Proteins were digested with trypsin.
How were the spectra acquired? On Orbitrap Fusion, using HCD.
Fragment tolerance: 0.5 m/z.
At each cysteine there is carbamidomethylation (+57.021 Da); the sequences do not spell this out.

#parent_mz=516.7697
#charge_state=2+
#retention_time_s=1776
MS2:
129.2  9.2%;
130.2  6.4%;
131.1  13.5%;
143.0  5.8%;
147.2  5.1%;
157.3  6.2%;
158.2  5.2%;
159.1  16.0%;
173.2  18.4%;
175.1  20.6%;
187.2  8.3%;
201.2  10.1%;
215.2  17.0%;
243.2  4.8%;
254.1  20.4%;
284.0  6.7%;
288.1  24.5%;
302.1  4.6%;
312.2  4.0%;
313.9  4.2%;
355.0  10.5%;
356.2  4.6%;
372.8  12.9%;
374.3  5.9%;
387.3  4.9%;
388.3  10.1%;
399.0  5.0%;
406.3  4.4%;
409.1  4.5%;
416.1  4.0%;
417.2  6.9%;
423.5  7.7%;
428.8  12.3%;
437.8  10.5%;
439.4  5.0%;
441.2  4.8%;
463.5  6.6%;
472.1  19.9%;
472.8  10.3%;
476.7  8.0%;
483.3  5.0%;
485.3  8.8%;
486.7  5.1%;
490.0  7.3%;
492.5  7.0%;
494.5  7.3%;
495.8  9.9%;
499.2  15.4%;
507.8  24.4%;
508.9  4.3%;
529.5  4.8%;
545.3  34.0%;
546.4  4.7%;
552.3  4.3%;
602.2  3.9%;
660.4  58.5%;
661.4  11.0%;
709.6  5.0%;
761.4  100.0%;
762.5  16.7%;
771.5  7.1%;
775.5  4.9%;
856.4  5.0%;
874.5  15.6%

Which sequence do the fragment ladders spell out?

Neutral precursor mass: 1031.525 Da, from m/z 516.7697 at charge 2+.

y series, read from the C-terminus, beginning at water plus a proton (19.018):
y1 175.1: +156.1 = R
y2 288.1: +113.0 = L/I
y3 417.2: +129.1 = E
y4 545.3: +128.1 = K/Q
y5 660.4: +115.1 = D
y6 761.4: +101.0 = T
y7 874.5: +113.1 = L/I
Whole peptide (MH+) minus the last y ion: 158.0 = tentatively A + S, or G + T, order unknown

These singly charged ions give only part of the sequence: [gap 158.0]LTD(K/Q)ELR. L = Leu or Ile.

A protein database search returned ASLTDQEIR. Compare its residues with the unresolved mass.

The gap of 158.0 is AS, calculated 158.069.
The whole peptide comes to 1031.525 Da, against 1031.525 measured.

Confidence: firm, 99%
Fragment assignments: 761.4: y(6); 660.4: y(5); 545.3: y(4); 288.1: y(2); 507.8: prec-H2O²⁺; 175.1: y(1); 254.1: b(3)-H2O; 762.5: y(6) 13C; 159.1: b(2); 874.5: y(7); 131.1: a(2); 428.8: y(7)-H2O²⁺; 661.4: y(5) 13C; 437.8: y(7)²⁺; 417.2: y(3); 856.4: y(7)-H2O; 546.4: y(4) 13C